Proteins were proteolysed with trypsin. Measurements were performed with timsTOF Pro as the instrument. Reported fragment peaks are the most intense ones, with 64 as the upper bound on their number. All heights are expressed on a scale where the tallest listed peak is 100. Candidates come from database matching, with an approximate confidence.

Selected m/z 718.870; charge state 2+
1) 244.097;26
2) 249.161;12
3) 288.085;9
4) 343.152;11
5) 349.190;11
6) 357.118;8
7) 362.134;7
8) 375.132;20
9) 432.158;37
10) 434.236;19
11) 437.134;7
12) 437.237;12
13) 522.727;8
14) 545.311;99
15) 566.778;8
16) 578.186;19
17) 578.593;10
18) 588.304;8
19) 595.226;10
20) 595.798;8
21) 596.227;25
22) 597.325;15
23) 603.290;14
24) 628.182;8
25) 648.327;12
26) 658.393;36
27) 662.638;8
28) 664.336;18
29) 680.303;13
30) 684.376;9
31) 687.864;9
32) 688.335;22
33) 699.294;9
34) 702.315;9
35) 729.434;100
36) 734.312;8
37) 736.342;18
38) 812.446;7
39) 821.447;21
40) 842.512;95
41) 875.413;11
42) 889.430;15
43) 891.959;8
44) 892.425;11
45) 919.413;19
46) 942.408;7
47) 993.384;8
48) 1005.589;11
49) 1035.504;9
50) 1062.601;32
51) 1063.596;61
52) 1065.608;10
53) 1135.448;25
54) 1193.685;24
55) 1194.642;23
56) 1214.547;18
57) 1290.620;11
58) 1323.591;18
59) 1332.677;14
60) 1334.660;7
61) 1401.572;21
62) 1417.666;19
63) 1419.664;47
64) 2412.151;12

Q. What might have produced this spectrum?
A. NEMGYIAIPVMAK
Certainty: 0.99
Could also be: none close

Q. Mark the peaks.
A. 729.434 y7, 545.311 y5, 842.512 y8, 432.158 b4, 658.393 y6, 1062.601 y10, 244.097 b2, 375.132 b3, 578.186 b5-NH3, 597.325 y11²⁺, 1290.620 b12, 1005.589 y9, 892.425 b8, 349.190 y3, 595.226 b5, 357.118 b3-H2O

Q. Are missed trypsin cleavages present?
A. Zero missed sites.

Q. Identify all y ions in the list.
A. y3, y5, y6, y7, y8, y9, y10 and y11.